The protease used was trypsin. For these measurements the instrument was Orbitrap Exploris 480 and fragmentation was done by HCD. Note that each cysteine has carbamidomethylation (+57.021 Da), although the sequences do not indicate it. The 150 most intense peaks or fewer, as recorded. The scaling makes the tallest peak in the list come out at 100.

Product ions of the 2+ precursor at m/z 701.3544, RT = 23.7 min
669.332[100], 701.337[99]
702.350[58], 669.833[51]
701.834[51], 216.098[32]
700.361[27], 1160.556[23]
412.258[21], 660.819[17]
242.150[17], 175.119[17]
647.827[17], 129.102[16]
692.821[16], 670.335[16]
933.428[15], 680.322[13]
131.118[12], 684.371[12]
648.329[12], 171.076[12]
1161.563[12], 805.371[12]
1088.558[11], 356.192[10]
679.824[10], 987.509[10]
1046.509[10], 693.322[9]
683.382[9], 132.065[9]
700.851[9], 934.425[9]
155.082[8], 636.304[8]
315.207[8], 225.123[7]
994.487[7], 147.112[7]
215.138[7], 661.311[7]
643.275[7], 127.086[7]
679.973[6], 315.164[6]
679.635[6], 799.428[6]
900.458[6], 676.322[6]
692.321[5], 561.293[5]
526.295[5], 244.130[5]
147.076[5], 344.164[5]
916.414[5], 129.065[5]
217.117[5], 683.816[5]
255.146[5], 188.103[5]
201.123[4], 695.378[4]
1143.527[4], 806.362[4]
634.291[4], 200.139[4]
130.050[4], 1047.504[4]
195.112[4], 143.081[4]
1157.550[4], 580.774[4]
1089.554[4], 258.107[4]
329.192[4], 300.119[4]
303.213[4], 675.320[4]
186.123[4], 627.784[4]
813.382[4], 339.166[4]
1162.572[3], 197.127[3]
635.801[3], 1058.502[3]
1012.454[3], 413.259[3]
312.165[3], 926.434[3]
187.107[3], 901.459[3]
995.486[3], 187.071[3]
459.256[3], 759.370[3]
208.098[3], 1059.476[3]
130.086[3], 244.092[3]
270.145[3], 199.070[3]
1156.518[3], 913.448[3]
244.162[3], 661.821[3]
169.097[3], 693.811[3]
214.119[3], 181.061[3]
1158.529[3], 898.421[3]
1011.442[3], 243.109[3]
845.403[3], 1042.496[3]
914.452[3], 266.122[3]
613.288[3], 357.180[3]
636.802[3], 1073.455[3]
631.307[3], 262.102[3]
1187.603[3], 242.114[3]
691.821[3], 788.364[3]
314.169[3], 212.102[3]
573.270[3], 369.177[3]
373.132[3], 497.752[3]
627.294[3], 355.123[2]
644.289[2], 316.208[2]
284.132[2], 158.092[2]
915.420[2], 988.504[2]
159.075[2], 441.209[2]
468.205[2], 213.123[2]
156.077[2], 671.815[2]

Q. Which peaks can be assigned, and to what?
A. 175.12 (y1+), 303.21 (y2+), 561.29 (y4+), 676.32 (y5+), 805.37 (y6+), 933.43 (y7+), 1046.51 (y8+), 1160.56 (y9+), 580.77 (y9++), 242.15 (b2+), 356.19 (b3+), 158.09 (y1-NH3+), 915.42 (y7-H2O+), 916.41 (y7-NH3+), 1143.53 (y9-NH3+), 635.80 (y10-H2O++), 636.30 (y10-NH3++), 225.12 (b2-NH3+), 339.17 (b3-NH3+), 355.12 (internal QED-H2O), 373.13 (internal QED), 636.80 (y10-NH3++ isotope), 934.43 (y7+ isotope), 1047.50 (y8+ isotope), 1161.56 (y9+ isotope), 1162.57 (y9+ 2nd isotope)

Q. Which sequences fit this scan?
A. LQNLQEDEEKR
Probability correct: 0.99
Next best: n/a

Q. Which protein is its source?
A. SWI/SNF and RSC complex subunit Ssr3 (ssr3, A0ABP0AWN2, Sporothrix eucalyptigena), residues 373 to 383 (other genes whose proteins hold it: 1).

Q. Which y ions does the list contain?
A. y1, y2, y4, y5, y6, y7, y8 and y9.

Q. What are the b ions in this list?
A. b2 and b3.

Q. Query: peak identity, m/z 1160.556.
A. m/z 1160.556 is due to y9+, that is, the last 9 residues (NLQEDEEKR), charge 1+.